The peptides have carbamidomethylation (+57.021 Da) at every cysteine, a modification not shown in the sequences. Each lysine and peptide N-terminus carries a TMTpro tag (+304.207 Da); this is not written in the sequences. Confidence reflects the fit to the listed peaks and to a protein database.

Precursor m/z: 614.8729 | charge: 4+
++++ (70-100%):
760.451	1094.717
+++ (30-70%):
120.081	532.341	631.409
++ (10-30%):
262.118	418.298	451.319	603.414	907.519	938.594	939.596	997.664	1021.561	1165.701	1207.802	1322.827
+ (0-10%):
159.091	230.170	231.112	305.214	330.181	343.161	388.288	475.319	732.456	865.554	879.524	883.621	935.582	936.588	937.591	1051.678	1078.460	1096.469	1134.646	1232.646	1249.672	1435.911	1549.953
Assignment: LGGVEFNIDLPNKK
Confidence: confident
Could also be: n/a
Molecular formula: C94[13C]21H189N21[15N]6O30; Monoisotopic mass: 2455.4620 Da; Mass error: +0.2 ppm; Bond coverage: 13 of 13; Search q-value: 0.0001; Source protein: Copper transport protein ATOX1 (Atox1, O08997); Residues: 26-39; Measured neutral mass: 2455.462 Da
Ions assigned: y(4)+ 1094.72 | b(5)+ 760.45 | b(4)+ 631.41 | b(3)+ 532.34 | immonium F 120.08 | y(6)+ 1322.83 | b(7)+ 1021.56 | y(5)+ 1207.80 | b(6)+ 907.52 | y(3)+ 997.66 | y(1)+ 451.32 | a(4)+ 603.41 | int. FN 262.12 | b(1)+ 418.30 | whole tag 305.21 | y(2)+ 883.62 | b(9)+ 1249.67 | b(2)+ 475.32 | a(5)+ 732.46 | y(7)+ 1435.91 | b(9)-NH3+ 1232.65 | b(8)+ 1134.65 | int. NID 343.16 | a(6)+ 879.52 | y(8)+ 1549.95

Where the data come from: Species sampled: Mus musculus. Conditions of this sample: material: chondrocytes; extract: total protein (unenriched); fraction: 04. For digestion, trypsin was used. Source instrument: Orbitrap Fusion Lumos.